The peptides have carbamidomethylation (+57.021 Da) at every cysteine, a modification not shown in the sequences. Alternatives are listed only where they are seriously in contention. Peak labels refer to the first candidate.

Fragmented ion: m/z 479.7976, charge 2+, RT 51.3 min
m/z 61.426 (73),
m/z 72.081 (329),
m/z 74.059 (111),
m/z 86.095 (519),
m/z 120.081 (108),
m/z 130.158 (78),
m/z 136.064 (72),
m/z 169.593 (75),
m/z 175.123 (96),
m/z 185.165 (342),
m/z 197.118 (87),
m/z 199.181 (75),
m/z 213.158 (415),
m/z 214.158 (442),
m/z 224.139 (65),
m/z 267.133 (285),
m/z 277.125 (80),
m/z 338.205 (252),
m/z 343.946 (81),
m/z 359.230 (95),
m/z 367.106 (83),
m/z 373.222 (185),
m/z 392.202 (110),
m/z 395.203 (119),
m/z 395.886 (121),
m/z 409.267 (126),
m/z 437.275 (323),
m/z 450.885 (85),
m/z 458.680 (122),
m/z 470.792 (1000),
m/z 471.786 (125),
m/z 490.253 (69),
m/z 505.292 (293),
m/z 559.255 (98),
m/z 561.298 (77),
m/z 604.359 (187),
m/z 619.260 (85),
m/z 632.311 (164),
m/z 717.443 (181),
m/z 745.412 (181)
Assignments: 72.08 = V immonium, 74.06 = T immonium, 86.10 = L/I immonium, 185.17 = internal LV-CO, 213.16 = internal LV, 214.16 = a2, 224.14 = b2-H2O, 338.21 = b3-NH3, 359.23 = y7 2+, 437.28 = b4-NH3, 470.79 = prec-H2O 2+, 505.29 = y5, 604.36 = y6, 717.44 = y7
Rank 1: QILVLSTGK [probable, 90%]
Calculated mass: 957.5859 Da | Matched intensity: 61% | Bonds covered: 3 of 8 | Source protein: Acyl-CoA synthetase (faa1, I3R642) | Position in protein: 514-522 | Protein's organism: Haloferax mediterranei | Precursor neutral mass: 957.581 Da | Order not shown by the fragments: Q1-I2, L5-K9

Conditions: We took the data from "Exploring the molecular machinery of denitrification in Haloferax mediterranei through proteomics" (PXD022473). The origin of the sample is Haloferax mediterranei ATCC 33500. Conditions of this sample: strain: R-4 (ATCC 33500); material: membrane fraction (detergent micelles); genotype: wild type; treatment: anaerobic with 50 mM nitrate (denitrifying); time: 6 days anaerobic incubation; medium: 20% salt water with 0.5% yeast extract; extract: Triton X-100 solubilised membrane proteins; method: reversed-phase peptide LC, positive ESI QTOF, Auto MS/MS. The protein sample was treated with trypsin for digestion. Ions fragmented via CID.